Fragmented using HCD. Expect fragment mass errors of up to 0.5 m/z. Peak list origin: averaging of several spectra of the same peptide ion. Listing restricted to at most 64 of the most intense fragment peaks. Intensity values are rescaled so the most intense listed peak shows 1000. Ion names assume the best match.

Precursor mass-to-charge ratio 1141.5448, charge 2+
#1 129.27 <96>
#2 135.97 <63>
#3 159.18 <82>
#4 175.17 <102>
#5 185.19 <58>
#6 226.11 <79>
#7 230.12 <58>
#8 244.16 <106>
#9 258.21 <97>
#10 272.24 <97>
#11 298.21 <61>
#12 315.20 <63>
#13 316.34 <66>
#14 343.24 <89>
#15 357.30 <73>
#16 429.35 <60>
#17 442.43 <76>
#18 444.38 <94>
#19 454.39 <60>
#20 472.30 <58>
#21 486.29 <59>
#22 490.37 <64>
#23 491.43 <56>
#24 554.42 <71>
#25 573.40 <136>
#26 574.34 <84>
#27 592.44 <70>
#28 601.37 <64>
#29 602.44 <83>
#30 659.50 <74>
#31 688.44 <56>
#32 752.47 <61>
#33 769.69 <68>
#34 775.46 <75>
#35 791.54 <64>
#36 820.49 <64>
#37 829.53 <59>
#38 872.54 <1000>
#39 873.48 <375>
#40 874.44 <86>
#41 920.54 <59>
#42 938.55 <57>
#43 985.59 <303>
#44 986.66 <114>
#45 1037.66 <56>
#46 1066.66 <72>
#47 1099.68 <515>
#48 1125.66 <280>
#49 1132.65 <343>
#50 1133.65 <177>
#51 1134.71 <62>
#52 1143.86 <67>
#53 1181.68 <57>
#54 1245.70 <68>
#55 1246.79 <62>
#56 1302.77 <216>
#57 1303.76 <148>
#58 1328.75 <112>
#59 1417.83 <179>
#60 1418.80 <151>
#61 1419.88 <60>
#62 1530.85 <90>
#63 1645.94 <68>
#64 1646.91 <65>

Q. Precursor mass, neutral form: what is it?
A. Taking the proton mass 1.00728 off the m/z and then multiplying by 2 gives 2281.075 Da.

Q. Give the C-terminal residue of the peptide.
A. R (arginine).

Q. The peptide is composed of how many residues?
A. 21 residues in total.

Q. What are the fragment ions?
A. 272.24 y2 +PR, 444.38 y4 +TA, 573.40 y5 +E, 688.44 y6 +D, 775.46 y7 +S, 872.54 y8 +P, 985.59 y9 +I, 1245.70 y11 +LF, 1302.77 y12 +G, 1417.83 y13 +D, 1530.85 y14 +I, 1645.94 y15 +D, 490.37 b5, 752.47 b7 +FD, 1037.66 b10 +IDG, 244.16 b3-18, 472.30 b5-18, 175.17 b2 or y1, 343.24 b4-18 or y3, 873.48 y8 13C, 986.66 y9 13C, 1246.79 y11 13C, 1303.76 y12 13C, 1418.80 y13 13C, 1646.91 y15 13C

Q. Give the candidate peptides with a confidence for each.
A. SSSVEFDIDGLFIPSDETAPR - 99%

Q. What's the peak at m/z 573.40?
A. It is y5 at m/z 573.40: the last 5 residues (ETAPR), charge 1+.

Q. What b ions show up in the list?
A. b5, b7 and b10.